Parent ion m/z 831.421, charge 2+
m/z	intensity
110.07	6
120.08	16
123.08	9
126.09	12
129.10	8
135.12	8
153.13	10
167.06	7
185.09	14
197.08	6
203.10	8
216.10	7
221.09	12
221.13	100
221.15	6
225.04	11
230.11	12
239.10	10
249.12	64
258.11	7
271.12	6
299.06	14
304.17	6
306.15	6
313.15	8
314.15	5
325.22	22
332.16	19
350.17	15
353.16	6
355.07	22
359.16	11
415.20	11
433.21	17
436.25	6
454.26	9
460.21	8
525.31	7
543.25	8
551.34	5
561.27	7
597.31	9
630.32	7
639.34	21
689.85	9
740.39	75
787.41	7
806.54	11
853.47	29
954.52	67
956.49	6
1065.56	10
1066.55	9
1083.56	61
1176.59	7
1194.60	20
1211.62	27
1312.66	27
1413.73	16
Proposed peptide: TFTTQETITNAETAK(+6.02), 0.99
Molecular formula: C64[13C]6H114N18O28
Monoisotopic mass: 1660.8251 Da
Bonds covered: 12 of 14
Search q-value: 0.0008
Observed mass: 1660.827 Da
Labelled peaks:
120.08: Imm-F
135.12: y1-H2O
153.13: y1
185.09: TT-H2O internal
203.10: TT internal
221.13: a2
230.11: TQ internal
249.12: b2
258.11: QE internal
325.22: y3
332.16: b3-H2O
350.17: b3
359.16: TQE internal
433.21: b4-H2O
436.25: y4-H2O
454.26: y4
460.21: TTQE internal
525.31: y5
561.27: b5-H2O
597.31: y11-H2O^2
639.34: y6
740.39: y7
853.47: y8
954.52: y9
1065.56: y10-H2O
1066.55: y10-NH3
1083.56: y10
1194.60: y11-NH3
1211.62: y11
1312.66: y12
1413.73: y13

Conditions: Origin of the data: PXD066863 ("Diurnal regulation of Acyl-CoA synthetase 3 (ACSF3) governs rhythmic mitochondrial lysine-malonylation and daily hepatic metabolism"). Source organism: Mus musculus. Experimental condition: material: liver; genotype: Acsf3 knockdown (sh-Acsf3); time: 21 hour; extract: anti-malonyl-lysine antibody enrichment; spike-in: heavy SILAC liver reference mix. Proteins were cut into peptides with trypsin. Fragment spectra were generated by HCD and measured on Orbitrap Exploris 480.